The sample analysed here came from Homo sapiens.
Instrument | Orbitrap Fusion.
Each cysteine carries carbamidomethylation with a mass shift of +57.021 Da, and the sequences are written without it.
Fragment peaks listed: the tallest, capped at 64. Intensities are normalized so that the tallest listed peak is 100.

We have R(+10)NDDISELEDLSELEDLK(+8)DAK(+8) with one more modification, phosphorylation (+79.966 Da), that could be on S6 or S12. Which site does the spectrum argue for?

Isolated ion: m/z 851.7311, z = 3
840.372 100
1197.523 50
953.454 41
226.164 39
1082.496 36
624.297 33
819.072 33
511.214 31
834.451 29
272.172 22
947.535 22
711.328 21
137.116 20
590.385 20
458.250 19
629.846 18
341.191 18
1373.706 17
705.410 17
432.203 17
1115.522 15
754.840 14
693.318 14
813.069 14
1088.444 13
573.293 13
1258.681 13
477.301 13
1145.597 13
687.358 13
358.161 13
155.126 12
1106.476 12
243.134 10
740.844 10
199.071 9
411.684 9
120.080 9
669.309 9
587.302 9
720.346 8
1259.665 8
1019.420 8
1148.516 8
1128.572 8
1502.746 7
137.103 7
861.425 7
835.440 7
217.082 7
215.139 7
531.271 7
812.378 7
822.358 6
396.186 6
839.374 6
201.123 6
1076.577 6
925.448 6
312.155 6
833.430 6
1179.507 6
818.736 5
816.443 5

The modification must be on S12, not on S6, to fit b7 at 840.372, b8 at 953.454 and b10 at 1197.523. The modification lies on S12, hence R(+10)NDDISELEDLS(ph)ELEDLK(+8)DAK(+8).

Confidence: 99%
Ion assignments:
840.372,b7
1197.523,b10
953.454,b8
226.164,y2
1082.496,b9
624.297,b5
819.072,precursor-H3PO4 3+
511.214,b4
834.451,y7
947.535,y8
711.328,b6
137.116,y1-H2O
590.385,y5
629.846,y11-H3PO4 2+
341.191,y3
1373.706,y12-H3PO4
705.410,y6
1115.522,b19-H3PO4 2+
754.840,b13-H3PO4 2+
693.318,b6-H2O
1258.681,y11-H3PO4
477.301,y4
1145.597,y10-H3PO4
687.358,y12-H3PO4 2+
358.161,int. LED
155.126,y1
243.134,int. EL
199.071,int. SE-H2O
411.684,b7-H2O 2+
1259.665,y11-H3PO4 isotope
1502.746,y13-H3PO4
217.082,int. SE
215.139,int. EL-CO
812.378,a7
822.358,b7-H2O
396.186,b3
201.123,int. IS
1076.577,y9
925.448,a8
1179.507,b10-H2O
816.443,y7-H2O